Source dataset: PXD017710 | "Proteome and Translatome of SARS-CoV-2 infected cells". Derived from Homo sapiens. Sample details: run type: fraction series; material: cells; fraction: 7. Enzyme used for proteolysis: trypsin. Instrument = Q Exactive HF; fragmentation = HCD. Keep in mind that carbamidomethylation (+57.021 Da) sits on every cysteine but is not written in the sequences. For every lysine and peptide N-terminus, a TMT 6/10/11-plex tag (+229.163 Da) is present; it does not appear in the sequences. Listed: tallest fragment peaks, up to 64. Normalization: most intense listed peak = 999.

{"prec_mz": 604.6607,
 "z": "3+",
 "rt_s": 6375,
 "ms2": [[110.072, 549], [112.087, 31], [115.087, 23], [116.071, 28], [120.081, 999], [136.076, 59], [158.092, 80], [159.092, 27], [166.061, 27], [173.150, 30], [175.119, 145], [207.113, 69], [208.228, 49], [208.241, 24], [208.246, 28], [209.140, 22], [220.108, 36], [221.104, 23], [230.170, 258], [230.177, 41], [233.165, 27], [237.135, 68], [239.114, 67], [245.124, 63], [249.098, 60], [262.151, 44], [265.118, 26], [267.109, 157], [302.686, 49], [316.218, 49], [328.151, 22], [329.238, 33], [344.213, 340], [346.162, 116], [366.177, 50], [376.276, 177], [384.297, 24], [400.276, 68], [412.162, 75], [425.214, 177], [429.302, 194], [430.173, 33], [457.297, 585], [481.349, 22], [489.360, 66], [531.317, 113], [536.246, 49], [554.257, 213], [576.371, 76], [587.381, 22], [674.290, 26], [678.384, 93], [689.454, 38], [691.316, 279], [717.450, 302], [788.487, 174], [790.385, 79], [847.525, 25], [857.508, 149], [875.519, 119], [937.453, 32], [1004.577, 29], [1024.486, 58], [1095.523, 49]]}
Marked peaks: 175.119 = y1 +R | 262.151 = y2 +S | 425.214 = y3 +Y | 554.257 = y4 +E | 691.316 = y5 +H | 346.162 = y5^2 | 790.385 = y6 +V | 937.453 = y7 +F | 1024.486 = y8 +S | 1095.523 = y9 +A | 344.213 = b1 +N | 457.297 = b2 +I | 717.450 = b4 +FL | 788.487 = b5 +A | 875.519 = b6 +S | 158.092 = y1-NH3 | 245.124 = y2-NH3 | 536.246 = y4-H2O | 674.290 = y5-NH3 | 857.508 = b6-H2O | 1004.577 = b7-H2O | 316.218 = a1 | 429.302 = a2 | 576.371 = a3 | 689.454 = a4 | 847.525 = a6 | 209.140 = int(VH-CO) | 237.135 = int(VH) | 239.114 = int(HE-CO) | 249.098 = int(HE-H2O) | 267.109 = int(HE) | 366.177 = int(VHE) | 412.162 = int(HEY-H2O) | 430.173 = int(HEY) | 110.072 = Imm-H | 112.087 = Imm-R-NH3 | 120.081 = Imm-F | 136.076 = Imm-Y | 230.170 = whole tag
Assignment: NIFLASFVHEYSR
ID confidence: confident
Modifications: only the fixed ones
Elemental formula: C82[13C]4H127N20[15N]O22
Calculated monoisotopic mass: 1810.9569 Da
Intensity explained: 84%
Cleavages seen: 11 of 12
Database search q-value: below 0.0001
Measured neutral mass: 1810.960 Da
Stretches of unproven order: F3-L4